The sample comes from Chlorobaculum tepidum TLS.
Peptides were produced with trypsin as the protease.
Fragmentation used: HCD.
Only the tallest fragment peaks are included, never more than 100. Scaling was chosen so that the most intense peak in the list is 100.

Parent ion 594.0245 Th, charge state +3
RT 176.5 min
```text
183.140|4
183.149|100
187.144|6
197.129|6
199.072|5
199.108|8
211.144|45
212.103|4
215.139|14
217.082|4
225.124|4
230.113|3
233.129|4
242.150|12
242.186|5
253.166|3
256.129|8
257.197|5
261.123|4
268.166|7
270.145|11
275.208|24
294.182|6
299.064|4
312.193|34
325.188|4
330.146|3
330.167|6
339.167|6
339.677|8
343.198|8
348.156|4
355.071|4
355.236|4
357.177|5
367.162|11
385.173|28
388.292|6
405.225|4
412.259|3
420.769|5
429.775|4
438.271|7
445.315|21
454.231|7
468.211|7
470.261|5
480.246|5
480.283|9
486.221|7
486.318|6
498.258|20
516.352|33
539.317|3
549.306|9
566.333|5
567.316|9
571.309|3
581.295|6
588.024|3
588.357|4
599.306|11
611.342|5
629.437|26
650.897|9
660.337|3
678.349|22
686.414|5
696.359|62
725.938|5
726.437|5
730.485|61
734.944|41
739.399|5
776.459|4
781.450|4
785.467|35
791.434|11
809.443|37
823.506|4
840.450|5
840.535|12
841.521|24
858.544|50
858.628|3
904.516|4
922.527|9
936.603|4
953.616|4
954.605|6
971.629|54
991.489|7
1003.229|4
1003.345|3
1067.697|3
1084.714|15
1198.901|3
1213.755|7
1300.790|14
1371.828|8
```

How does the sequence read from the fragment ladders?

Precursor neutral mass is 1779.052 Da (m/z 594.0245, charge state 3+).

y series | from C-terminus | start H2O + H+ (19.018):
y2 275.208: +256.190 = possibly K + K
y3 388.292: +113.084 = L/I
y4 445.315: +57.023 = G
y5 516.352: +71.037 = A
y6 629.437: +113.085 = L/I
y7 730.485: +101.048 = T
y8 858.544: +128.059 = Q
y9 971.629: +113.085 = L/I
y10 1084.714: +113.085 = L/I
y11 1213.755: +129.041 = E
y12 1300.790: +87.035 = S
y13 1371.828: +71.038 = A
Step from the final y ion to the whole peptide (MH+): 408.23 = an unassigned stretch

b ions read from the N-terminal end; the starting point is a proton (1.007):
b2 211.144: +210.137 = a gap, perhaps L/I + P
b3 312.193: +101.049 = T
b5 480.283: +168.090 = a gap, perhaps A + P
b6 567.316: +87.033 = S
b7 696.359: +129.043 = E
b8 809.443: +113.084 = L/I
b9 922.527: +113.084 = L/I

From b 312.193, y 1371.828 and the neutral mass: 97.05 = P

Together the steps give [gap 210.137]TPASELLQTLAGL[gap 256.190], with each open stretch written as its mass. L stands for leucine or isoleucine, which have the same mass.

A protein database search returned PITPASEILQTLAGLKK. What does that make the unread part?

PI accounts for the 210.137 gap (calc. 210.137).
KK accounts for the 256.190 gap (calc. 256.190).
The whole peptide comes to 1779.051 Da, against 1779.052 measured.

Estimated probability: 99%
Identified fragments: y(2)+ = 275.21, y(3)+ = 388.29, y(4)+ = 445.32, y(5)+ = 516.35, y(6)+ = 629.44, y(7)+ = 730.49, y(8)+ = 858.54, y(8)++ = 429.78, y(9)+ = 971.63, y(9)++ = 486.32, y(10)+ = 1084.71, y(11)+ = 1213.76, y(12)+ = 1300.79, y(12)++ = 650.90, y(13)+ = 1371.83, y(13)++ = 686.41, y(14)++ = 734.94, y(15)++ = 785.47, b(2)+ = 211.14, b(3)+ = 312.19, b(5)+ = 480.28, b(6)+ = 567.32, b(7)+ = 696.36, b(8)+ = 809.44, b(9)+ = 922.53, y(2)-H2O+ = 257.20, y(8)-H2O+ = 840.54, y(8)-NH3+ = 841.52, y(8)-H2O++ = 420.77, y(9)-H2O+ = 953.62, y(9)-NH3+ = 954.61, y(14)-H2O++ = 725.94, y(15)-H2O++ = 776.46, b(3)-H2O+ = 294.18, b(6)-H2O+ = 549.31, b(7)-H2O+ = 678.35, b(8)-H2O+ = 791.43, b(9)-H2O+ = 904.52, a(2)+ = 183.15, a(6)+ = 539.32, a(8)+ = 781.45, precursor-H2O+++ = 588.02, internal IT-CO = 187.14, internal IT-H2O = 197.13, internal SE-H2O = 199.07, internal TP = 199.11, internal QT-H2O = 212.10, internal IT = 215.14, internal SE = 217.08, internal QT = 230.11, internal LQ = 242.15, internal LK = 242.19, internal PAS = 256.13, internal TPA = 270.15, internal LQT-H2O = 325.19, internal SEI = 330.17, internal LQT = 343.20, internal ILQ = 355.24, internal TPAS = 357.18, internal PASE = 385.17, internal PASEI = 498.26, internal PASEIL = 611.34, precursor-H2O+++ iso1 = 588.36, y(14)-H2O++ iso1 = 726.44